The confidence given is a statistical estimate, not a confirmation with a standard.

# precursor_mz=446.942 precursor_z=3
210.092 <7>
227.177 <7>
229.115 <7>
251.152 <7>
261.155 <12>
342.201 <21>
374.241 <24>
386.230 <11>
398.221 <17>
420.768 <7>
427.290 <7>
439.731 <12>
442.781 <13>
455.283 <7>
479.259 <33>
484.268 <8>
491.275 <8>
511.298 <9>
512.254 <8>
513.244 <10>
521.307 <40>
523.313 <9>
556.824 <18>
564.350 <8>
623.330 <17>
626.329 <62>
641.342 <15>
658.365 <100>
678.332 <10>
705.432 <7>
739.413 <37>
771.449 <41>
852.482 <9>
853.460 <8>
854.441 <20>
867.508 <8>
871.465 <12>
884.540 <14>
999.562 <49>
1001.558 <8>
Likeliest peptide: LLIDIIHFLNK
Confidence: 0.99
Monoisotopic mass: 1337.8071 Da | Explained intensity: 61% | Bond coverage: 8 of 10 | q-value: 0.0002 | Taxon: Mus musculus | Precursor neutral mass: 1337.804 Da
Peak identities: y2 261.155, y3 374.241, y4 521.307, y5 658.365, y6 771.449, y6^2 386.230, y7 884.540, y8 999.562, y9^2 556.824, b2 227.177, b4 455.283, y5-NH3 641.342, y7-NH3 867.508, y8-H2O^2 491.275, a4 427.290, int. IH 251.152, int. LID 342.201, int. IHF 398.221, int. DIIH 479.259, int. IIHF 511.298

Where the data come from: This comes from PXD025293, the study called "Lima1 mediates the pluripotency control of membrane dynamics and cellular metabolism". The biological source of the sample is Mus musculus. Conditions of this sample: treatment: proximity-dependent biotinylation of Lima1 interactors; extract: anti-biotin antibody enrichment of biotinylated peptides. The proteins underwent trypsin digestion. The experiment used timsTOF Pro as its mass spectrometer. Fragment peaks have been charge-reduced to 1+ wherever their charge could be determined.